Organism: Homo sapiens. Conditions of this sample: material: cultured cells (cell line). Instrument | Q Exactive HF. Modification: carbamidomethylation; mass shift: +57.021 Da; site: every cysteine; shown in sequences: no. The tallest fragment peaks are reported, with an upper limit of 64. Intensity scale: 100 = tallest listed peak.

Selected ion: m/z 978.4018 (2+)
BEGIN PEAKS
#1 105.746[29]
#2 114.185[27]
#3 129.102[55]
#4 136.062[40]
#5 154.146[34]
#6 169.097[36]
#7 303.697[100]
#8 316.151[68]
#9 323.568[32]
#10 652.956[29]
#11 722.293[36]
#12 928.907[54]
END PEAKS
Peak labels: none
Top candidate: unassigned
Precursor neutral mass: 1954.789 Da